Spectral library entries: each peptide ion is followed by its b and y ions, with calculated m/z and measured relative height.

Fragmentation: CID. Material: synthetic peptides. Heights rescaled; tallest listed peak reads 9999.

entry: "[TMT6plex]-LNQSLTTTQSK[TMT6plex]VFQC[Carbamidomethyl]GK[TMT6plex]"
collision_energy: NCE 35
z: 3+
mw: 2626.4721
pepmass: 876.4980
Mz: [343.254, 376.276, 433.297, 434.731, 457.297, 585.356, 593.328, 662.894, 672.388, 706.410, 721.386, 770.440, 785.472, 820.963, 830.985, 868.455, 871.487, 880.520, 886.520, 922.011, 954.054, 967.523, 978.553, 987.567, 1018.083, 1022.069, 1086.098, 1088.615, 1098.098, 1126.609, 1143.120, 1216.673, 1303.706, 1324.781, 1411.813, 1539.872]
intensity: [1887, 1887, 1510, 566, 1510, 1698, 3962, 566, 1887, 3020, 3020, 2829, 2264, 1698, 9999, 6982, 1132, 944, 566, 3774, 4904, 3020, 2075, 755, 4340, 2264, 2452, 755, 1321, 1132, 8490, 944, 566, 377, 944, 377]
ann: ["b1", "y1", "y2", "y5(2+)", "b2", "b3", "y3", "y7(2+)", "b4", "y8(2+)", "y4", "y9(2+)", "b5", "y10(2+)", "b11(2+)", "y5", "y11(2+)", "b12(2+)", "b6", "y12(2+)", "b13(2+)", "y6", "y13(2+)", "b7", "b14(2+)", "y14(2+)", "y15(2+)", "b8", "b15(2+)", "b16(2+)", "y16(2+)", "b9", "b10", "y7", "y8", "y9"]

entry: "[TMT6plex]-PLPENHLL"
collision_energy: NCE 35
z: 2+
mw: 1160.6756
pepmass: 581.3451
Mz: [245.186, 382.245, 440.307, 459.256, 496.288, 515.798, 666.402, 722.383, 780.445, 917.504]
intensity: [100, 200, 500, 9999, 300, 5698, 700, 400, 1899, 700]
ann: ["y2", "y3", "b2", "b6(2+)", "y4", "b7(2+)", "b4", "y6", "b5", "b6"]

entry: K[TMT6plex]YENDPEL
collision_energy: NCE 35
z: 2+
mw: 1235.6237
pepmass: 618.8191
Mz: [358.197, 440.224, 473.224, 488.750, 521.328, 553.272, 587.267, 650.371, 716.310, 764.414, 879.373, 976.494]
intensity: [6201, 400, 1000, 1000, 900, 9301, 2600, 1000, 400, 1100, 9999, 200]
ann: ["y3", "b5(2+)", "y4", "b6(2+)", "b2", "b7(2+)", "y5", "b3", "y6", "b4", "y7", "b6"]

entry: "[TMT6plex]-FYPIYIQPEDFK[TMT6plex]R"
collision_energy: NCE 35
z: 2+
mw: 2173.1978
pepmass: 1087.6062
Mz: [377.239, 510.787, 532.377, 540.302, 637.355, 679.445, 712.890, 750.439, 769.432, 794.472, 817.959, 899.490, 913.502, 923.515, 1000.550, 1020.568, 1026.586, 1148.626, 1154.645, 1261.710, 1380.740, 1424.774, 1495.767, 1537.858, 1634.910, 1642.835, 1797.974, 2000.093]
intensity: [3401, 100, 300, 6000, 900, 8398, 400, 3200, 200, 2500, 2099, 3701, 4499, 300, 1600, 7402, 3701, 1999, 5000, 2800, 900, 3601, 4399, 700, 9999, 200, 2300, 500]
ann: ["b1", "y6(2+)", "y2", "b2", "b3", "y3", "y9(2+)", "b4", "y10(2+)", "y4", "y11(2+)", "y12(2+)", "b5", "y5", "b12(2+)", "y6", "b6", "y7", "b7", "y8", "b9", "y9", "b10", "y10", "y11", "b11", "y12", "b12"]